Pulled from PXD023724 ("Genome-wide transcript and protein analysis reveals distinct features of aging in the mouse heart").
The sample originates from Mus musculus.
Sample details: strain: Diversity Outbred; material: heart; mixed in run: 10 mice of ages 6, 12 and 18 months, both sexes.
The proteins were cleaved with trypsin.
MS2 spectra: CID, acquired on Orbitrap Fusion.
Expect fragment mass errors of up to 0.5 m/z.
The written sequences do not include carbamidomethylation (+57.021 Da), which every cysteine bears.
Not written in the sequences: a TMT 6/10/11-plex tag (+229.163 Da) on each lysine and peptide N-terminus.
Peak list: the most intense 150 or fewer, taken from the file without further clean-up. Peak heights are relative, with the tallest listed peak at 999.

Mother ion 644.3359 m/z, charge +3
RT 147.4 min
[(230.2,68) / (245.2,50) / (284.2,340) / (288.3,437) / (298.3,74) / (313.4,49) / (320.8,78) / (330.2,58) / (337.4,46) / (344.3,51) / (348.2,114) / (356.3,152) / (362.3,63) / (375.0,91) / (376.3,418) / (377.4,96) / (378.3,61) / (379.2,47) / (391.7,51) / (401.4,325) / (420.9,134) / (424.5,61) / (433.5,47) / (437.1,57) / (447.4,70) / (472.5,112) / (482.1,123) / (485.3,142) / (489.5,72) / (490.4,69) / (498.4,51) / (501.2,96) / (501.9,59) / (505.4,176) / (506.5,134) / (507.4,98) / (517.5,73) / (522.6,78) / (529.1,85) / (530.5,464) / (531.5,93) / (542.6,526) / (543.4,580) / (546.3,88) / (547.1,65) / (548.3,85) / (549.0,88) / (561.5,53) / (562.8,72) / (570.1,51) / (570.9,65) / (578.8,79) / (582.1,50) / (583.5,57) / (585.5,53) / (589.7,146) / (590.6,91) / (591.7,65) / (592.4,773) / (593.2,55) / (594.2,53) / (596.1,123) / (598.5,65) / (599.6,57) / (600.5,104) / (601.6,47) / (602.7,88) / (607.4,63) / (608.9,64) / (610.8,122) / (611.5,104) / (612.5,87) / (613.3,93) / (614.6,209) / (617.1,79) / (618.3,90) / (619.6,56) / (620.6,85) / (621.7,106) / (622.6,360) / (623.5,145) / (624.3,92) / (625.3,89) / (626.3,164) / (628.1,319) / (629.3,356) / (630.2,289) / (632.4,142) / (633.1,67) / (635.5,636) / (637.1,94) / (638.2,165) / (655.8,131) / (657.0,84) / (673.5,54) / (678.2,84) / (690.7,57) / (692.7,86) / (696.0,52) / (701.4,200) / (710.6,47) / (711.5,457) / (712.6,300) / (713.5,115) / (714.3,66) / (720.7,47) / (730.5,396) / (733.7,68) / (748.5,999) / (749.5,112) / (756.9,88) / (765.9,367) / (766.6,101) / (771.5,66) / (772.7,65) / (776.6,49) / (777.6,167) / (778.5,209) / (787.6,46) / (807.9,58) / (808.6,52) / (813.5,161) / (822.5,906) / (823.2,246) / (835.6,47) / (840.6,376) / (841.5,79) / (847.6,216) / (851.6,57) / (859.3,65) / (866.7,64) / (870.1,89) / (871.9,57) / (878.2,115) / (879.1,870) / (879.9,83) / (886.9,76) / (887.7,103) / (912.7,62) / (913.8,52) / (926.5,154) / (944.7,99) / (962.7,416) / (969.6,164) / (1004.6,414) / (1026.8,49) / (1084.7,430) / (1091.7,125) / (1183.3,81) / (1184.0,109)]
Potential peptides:
1) LEAPAEEDVW[Dioxidation]EILR (highly likely)
PTMs: dioxidation on W10
Molecular formula: C83[13C]4H136N19[15N]O29
Monoisotopic mass: 1929.9887 Da
Precursor error: -1.4 ppm
Cleavages seen: 11 of 13
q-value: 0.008
From protein: Myosin-binding protein C, cardiac-type (Mybpc3, O70468)
Residues: 309-322
Precursor neutral mass: 1929.986 Da
Peak identities:
| m/z | ion |
|---|---|
| 288.3 | y2 |
| 375.0 | y5++ |
| 401.4 | y3 |
| 472.5 | b2 |
| 482.1 | y7++ |
| 485.3 | b7++ |
| 530.5 | y4 |
| 531.5 | y4 isotope |
| 542.6 | b8++ |
| 543.4 | b3 |
| 546.3 | y8++ |
| 592.4 | b9++ |
| 701.4 | b10++ |
| 711.5 | b5 |
| 730.5 | y12++ |
| 748.5 | y5 |
| 749.5 | y5 isotope |
| 765.9 | b11++ |
| 822.5 | b12++ |
| 840.6 | b6 |
| 841.5 | b6 isotope |
| 847.6 | y6 |
| 879.1 | b13++ |
| 962.7 | y7 |
| 969.6 | b7 |
| 1084.7 | b8 |
| 1091.7 | y8 |